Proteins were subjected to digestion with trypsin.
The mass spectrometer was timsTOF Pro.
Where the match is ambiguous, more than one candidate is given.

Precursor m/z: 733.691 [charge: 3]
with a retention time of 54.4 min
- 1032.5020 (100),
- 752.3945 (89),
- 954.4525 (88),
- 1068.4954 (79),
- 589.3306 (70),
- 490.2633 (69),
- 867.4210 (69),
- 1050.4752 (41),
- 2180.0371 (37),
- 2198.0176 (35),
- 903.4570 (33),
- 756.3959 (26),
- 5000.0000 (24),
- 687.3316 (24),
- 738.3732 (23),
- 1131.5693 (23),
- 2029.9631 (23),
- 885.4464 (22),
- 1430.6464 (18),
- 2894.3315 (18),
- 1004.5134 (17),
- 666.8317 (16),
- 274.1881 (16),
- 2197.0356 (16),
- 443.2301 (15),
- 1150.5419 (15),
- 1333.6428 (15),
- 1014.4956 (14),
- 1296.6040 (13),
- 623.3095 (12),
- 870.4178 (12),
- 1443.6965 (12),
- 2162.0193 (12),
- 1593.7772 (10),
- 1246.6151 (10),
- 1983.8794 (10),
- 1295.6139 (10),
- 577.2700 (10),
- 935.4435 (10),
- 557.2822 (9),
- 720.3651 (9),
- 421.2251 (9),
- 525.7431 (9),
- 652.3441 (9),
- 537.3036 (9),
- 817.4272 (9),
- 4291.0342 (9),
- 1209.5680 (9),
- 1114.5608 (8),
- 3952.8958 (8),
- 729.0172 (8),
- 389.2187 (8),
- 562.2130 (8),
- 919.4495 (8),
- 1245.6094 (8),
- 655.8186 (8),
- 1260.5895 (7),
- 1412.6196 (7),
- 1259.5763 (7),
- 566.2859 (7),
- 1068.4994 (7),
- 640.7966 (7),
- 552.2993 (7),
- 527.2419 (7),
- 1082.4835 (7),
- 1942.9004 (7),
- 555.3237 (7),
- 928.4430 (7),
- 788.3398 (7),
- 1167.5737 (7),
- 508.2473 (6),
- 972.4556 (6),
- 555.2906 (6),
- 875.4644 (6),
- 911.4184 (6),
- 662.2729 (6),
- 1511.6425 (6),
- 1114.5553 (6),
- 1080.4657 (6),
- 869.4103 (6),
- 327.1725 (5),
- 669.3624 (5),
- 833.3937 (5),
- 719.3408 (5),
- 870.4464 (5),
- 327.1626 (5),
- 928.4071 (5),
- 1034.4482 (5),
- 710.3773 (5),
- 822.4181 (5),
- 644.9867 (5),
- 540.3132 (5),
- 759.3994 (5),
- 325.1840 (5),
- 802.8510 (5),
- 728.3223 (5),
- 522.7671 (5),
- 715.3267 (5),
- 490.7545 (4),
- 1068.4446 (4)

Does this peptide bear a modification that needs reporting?
No modification to report.

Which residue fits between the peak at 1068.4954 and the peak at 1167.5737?
A residue mass of 99.0684, that of valine (V), matches the observed gap of 99.0783.

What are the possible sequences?
#1 ESKPLNSFEVNSDYVTDVR (0.99)

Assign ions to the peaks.
274.1881 is y2, 389.2187 is y3, 490.2633 is y4, 589.3306 is y5, 752.3945 is y6, 867.4210 is y7, 954.4525 is y8, 1068.4954 is y9, 1167.5737 is y10, 1296.6040 is y11, 669.3624 is b6, 756.3959 is b7, 903.4570 is b8, 1032.5020 is b9, 1131.5693 is b10, 566.2859 is b10^2, 1245.6094 is b11, 623.3095 is b11^2, 666.8317 is b12^2, 1050.4752 is y9-H2O, 525.7431 is y9-H2O^2, 1150.5419 is y10-NH3, 870.4178 is y15-H2O^2, 327.1626 is b3-H2O, 537.3036 is b5-H2O, 738.3732 is b7-H2O, 885.4464 is b8-H2O, 443.2301 is b8-H2O^2, 1014.4956 is b9-H2O, 557.2822 is b10-H2O^2, 1430.6464 is b13-NH3, 715.3267 is b13-H2O^2, 875.4644 is a8, 1246.6151 is b11 isotope

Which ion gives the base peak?
You are looking at b9 at m/z 1032.5020, which corresponds to the first 9 residues (ESKPLNSFE), charge 1+.

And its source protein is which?
Uncharacterized protein (EDS130_LOCUS22567, A0A814SPP9, Adineta ricciae), residues 1781 to 1799 (shared; other genes: 3).

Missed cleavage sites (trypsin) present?
Missed cleavages: none.

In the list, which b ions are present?
b6, b7, b8, b9, b10, b11 and b12.